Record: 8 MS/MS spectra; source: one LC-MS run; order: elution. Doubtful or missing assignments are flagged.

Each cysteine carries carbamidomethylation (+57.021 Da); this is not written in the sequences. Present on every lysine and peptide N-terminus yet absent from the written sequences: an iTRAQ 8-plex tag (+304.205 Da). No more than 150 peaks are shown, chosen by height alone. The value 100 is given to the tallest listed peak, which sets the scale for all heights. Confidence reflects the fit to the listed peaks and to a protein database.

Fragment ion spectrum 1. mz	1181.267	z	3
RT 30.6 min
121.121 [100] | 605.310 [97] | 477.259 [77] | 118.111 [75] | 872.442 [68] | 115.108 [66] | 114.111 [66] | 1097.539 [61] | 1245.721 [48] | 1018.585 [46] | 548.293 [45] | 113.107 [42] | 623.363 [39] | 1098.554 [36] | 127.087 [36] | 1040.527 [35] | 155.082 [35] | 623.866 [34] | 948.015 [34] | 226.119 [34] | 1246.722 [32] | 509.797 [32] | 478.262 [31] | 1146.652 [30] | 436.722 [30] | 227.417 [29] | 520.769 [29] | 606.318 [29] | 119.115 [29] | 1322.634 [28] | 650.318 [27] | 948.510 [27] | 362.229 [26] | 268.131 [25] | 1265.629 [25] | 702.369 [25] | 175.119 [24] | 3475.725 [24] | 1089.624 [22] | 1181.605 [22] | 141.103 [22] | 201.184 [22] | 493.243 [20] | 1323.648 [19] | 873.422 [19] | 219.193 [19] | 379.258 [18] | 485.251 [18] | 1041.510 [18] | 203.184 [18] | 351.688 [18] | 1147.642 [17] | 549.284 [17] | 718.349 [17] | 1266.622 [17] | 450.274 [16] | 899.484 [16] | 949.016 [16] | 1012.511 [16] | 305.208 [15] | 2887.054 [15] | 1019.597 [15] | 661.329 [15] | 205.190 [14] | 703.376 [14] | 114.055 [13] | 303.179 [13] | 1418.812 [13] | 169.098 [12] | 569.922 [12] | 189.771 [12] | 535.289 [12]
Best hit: no confident match

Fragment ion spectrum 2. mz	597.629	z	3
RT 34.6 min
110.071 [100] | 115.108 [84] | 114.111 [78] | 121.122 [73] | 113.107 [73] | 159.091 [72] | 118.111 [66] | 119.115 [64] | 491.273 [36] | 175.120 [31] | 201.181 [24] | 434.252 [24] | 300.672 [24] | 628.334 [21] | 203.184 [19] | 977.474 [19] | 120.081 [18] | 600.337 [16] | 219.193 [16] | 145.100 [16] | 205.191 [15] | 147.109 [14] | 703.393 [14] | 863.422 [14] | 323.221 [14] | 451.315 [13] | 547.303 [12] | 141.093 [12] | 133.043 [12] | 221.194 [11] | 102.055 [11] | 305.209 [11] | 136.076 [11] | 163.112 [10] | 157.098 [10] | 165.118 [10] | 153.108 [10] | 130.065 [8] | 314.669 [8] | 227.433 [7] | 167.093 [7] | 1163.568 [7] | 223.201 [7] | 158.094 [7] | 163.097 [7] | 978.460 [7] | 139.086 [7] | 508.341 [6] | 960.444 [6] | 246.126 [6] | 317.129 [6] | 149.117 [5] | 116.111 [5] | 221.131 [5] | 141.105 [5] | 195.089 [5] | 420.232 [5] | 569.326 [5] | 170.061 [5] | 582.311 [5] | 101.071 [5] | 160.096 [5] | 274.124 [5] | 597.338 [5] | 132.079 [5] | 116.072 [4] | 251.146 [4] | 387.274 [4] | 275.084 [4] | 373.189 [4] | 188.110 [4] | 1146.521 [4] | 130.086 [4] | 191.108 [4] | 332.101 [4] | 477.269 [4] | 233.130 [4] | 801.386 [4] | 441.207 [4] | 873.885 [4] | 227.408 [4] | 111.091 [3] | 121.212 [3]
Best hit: EGHWNCGVCLVR
Match confidence: 0.98
Not ruled out: none
Elemental formula: C69[13C]7H119N24[15N]O21S2 | Matched intensity: 70%
Fragment assignments: 102.055 is imm E | 110.071 is imm H | 113.107 is tag reporter | 114.111 is tag reporter | 115.108 is tag reporter | 116.111 is tag reporter | 118.111 is tag reporter | 119.115 is tag reporter | 121.122 is tag reporter | 133.043 is imm C(cam) | 157.098 is internal-GV | 158.094 is y1-17 | 159.091 is imm W | 160.096 is imm W M+1 | 167.093 is internal-GH-28 | 175.120 is y1 | 195.089 is internal-GH | 246.126 is internal-CL-28 | 274.124 is internal-CL | 275.084 is internal-NC | 314.669 is b3^2 | 317.129 is internal-CGV | 332.101 is internal-NCG | 373.189 is internal-VCL | 387.274 is y3 | 434.252 is b1 | 491.273 is b2 | 547.303 is y4 | 600.337 is a3 | 628.334 is b3 | 703.393 is y6 | 863.422 is y7 | 960.444 is y8-17 | 977.474 is y8 | 1146.521 is y9-17 | 1163.568 is y9

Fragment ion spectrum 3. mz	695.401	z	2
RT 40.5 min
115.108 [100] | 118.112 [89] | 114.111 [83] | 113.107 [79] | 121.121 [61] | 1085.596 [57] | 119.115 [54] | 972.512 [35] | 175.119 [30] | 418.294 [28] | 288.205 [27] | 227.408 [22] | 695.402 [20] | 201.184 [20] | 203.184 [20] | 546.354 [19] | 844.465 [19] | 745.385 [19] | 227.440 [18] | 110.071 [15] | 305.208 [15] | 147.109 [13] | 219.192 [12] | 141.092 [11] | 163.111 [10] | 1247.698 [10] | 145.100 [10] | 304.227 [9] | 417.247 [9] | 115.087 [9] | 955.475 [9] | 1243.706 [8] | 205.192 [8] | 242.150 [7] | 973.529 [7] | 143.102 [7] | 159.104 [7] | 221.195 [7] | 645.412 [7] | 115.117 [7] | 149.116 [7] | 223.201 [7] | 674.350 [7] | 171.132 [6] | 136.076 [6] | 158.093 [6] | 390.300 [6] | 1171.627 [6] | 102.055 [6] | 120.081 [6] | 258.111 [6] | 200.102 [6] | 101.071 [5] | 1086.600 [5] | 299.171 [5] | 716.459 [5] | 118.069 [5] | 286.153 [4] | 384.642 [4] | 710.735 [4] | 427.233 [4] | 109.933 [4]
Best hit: LQVAQEELR
Match confidence: 0.95
Not ruled out: none
Elemental formula: C53[13C]7H104N17[15N]O19 | Matched intensity: 73%
Fragment assignments: 101.071 is imm Q | 102.055 is imm E | 113.107 is tag reporter | 114.111 is tag reporter | 115.108 is tag reporter | 115.117 is tag reporter | 118.112 is tag reporter | 119.115 is tag reporter | 121.121 is tag reporter | 158.093 is y1-17 | 175.119 is y1 | 200.102 is internal-AQ | 258.111 is internal-QE | 288.205 is y2 | 299.171 is internal-QVA | 390.300 is a1 | 417.247 is y3 | 418.294 is b1 | 427.233 is internal-QVAQ | 546.354 is b2 | 645.412 is b3 | 674.350 is y5 | 695.402 is precursor^2 | 716.459 is b4 | 745.385 is y6 | 844.465 is y7 | 955.475 is y8-17 | 972.512 is y8 | 1085.596 is b7-17 | 1086.600 is b7-17 M+1

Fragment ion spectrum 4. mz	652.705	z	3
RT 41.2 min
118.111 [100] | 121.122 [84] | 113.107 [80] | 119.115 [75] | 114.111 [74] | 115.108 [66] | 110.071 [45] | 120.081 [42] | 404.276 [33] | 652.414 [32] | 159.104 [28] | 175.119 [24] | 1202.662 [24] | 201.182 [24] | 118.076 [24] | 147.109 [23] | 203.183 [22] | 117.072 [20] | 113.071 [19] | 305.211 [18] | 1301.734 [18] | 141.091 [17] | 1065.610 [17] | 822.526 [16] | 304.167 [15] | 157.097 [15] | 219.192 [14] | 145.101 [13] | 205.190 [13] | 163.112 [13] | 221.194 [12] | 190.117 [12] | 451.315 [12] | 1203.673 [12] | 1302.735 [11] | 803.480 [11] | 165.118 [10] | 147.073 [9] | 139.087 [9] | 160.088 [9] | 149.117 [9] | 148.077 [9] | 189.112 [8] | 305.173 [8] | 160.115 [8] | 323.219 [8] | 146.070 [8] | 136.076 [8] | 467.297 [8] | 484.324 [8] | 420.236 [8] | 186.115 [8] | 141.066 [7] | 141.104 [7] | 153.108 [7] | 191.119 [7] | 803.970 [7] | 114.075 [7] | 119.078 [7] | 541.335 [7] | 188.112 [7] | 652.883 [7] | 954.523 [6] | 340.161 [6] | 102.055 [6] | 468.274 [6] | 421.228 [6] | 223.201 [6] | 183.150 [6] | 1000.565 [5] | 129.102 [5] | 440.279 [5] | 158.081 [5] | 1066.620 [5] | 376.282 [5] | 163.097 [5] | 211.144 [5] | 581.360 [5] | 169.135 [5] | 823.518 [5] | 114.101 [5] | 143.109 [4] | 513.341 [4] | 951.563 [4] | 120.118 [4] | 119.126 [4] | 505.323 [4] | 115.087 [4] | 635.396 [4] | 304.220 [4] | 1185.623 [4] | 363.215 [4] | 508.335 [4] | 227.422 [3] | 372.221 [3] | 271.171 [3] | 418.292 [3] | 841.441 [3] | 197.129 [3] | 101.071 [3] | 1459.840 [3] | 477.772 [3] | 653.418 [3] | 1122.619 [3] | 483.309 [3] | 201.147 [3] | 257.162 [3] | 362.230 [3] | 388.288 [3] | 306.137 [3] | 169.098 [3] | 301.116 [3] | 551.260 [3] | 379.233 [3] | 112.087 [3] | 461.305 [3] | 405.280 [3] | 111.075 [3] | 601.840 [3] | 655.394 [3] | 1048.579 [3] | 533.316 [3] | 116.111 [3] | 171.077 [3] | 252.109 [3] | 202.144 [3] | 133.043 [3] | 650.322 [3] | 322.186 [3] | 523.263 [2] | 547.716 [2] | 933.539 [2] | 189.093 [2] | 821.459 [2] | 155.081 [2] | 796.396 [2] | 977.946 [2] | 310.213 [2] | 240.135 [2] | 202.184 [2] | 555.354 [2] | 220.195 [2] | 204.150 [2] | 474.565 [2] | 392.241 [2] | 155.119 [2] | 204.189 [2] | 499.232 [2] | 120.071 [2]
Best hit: no peptide assigned

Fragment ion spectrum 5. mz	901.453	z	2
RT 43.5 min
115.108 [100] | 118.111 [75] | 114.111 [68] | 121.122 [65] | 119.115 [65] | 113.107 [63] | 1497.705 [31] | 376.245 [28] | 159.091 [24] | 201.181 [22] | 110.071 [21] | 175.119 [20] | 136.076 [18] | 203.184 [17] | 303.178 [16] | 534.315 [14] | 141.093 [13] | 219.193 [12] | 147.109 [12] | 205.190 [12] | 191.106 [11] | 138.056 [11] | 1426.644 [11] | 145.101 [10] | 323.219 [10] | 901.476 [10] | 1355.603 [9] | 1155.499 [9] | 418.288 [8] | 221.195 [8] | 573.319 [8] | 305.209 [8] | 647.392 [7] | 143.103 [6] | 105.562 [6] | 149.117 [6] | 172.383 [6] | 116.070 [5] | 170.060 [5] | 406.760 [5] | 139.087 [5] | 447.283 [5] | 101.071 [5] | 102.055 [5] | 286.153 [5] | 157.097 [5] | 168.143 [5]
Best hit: AASIYSSWAEEQR
Match confidence: 0.80
Not ruled out: none
Fragment assignments: 101.071 is imm Q | 102.055 is imm E | 113.107 is tag reporter | 114.111 is tag reporter | 115.108 is tag reporter | 118.111 is tag reporter | 119.115 is tag reporter | 121.122 is tag reporter | 136.076 is imm Y | 159.091 is imm W | 175.119 is y1 | 286.153 is y2-17 | 303.178 is y2 | 305.209 is tag ion | 376.245 is b1 | 447.283 is b2 | 534.315 is b3 | 647.392 is b4 | 1155.499 is y9 | 1355.603 is y11 | 1426.644 is y12

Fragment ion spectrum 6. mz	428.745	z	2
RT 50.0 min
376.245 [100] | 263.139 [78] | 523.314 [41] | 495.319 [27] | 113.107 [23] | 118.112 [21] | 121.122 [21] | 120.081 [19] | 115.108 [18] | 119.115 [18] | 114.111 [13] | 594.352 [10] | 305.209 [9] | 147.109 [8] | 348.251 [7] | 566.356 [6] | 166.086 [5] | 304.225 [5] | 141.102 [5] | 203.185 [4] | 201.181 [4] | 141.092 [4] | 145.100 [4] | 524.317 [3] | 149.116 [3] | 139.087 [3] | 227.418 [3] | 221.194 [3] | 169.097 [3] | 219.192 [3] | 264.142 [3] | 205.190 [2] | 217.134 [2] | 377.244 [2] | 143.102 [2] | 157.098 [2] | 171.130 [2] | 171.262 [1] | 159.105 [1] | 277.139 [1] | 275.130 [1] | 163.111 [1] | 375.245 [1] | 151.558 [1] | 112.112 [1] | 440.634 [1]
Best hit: not identified

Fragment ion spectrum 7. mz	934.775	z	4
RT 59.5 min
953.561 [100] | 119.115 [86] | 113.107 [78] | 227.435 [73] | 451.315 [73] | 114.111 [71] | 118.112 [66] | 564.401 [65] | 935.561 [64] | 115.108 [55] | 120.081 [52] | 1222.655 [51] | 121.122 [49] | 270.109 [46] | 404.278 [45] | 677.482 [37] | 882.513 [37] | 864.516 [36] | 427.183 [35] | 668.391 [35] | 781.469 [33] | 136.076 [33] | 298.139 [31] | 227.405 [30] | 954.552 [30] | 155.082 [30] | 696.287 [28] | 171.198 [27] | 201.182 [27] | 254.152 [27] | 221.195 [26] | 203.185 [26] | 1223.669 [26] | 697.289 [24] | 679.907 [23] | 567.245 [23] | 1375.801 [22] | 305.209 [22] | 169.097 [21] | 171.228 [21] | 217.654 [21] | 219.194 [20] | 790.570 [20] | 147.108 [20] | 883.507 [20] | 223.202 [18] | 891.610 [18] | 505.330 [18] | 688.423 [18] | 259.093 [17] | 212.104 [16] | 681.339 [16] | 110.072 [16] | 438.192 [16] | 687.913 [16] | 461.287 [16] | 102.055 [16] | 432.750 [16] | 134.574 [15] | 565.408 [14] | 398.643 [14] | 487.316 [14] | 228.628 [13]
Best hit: VTYLTAPGDPAEEVLGTIMVPGSQNTLLLK
Match confidence: 0.90
Not ruled out: none
Elemental formula: C154[13C]14H279N39[15N]2O51S | Matched intensity: 63%
Fragment assignments: 102.055 is imm E | 113.107 is tag reporter | 114.111 is tag reporter | 115.108 is tag reporter | 118.112 is tag reporter | 119.115 is tag reporter | 121.122 is tag reporter | 136.076 is imm Y | 155.082 is internal-PG | 169.097 is internal-AP | 259.093 is internal-EE | 270.109 is internal-PGD | 298.139 is internal-PAE | 305.209 is tag ion | 404.278 is b1 | 427.183 is internal-PAEE | 438.192 is internal-PGDPA | 451.315 is y1 | 487.316 is b2-18 | 505.330 is b2 | 564.401 is y2 | 565.408 is y2 M+1 | 668.391 is b3 | 677.482 is y3 | 687.913 is y10^2 | 781.469 is b4 | 790.570 is y4 | 864.516 is b5-18 | 882.513 is b5 | 891.610 is y5 | 953.561 is b6 | 1222.655 is b9 | 1223.669 is b9 M+1

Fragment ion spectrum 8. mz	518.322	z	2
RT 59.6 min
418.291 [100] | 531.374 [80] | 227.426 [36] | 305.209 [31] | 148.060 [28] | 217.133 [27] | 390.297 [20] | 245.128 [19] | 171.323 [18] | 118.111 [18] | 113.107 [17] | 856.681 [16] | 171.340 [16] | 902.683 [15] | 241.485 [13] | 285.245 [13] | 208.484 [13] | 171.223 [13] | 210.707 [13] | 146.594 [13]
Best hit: none found

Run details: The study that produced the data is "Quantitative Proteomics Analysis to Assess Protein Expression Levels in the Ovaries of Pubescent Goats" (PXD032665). The analysed material came from Capra hircus. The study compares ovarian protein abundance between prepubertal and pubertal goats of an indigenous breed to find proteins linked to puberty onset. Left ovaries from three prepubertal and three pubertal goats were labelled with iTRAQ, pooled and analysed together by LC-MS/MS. Recorded for this sample: strain: Anhui white goat; material: ovary; itraq mix: prepubertal and pubertal ovaries. The peptides result from digestion with trypsin. Spectrometer: Q Exactive HF.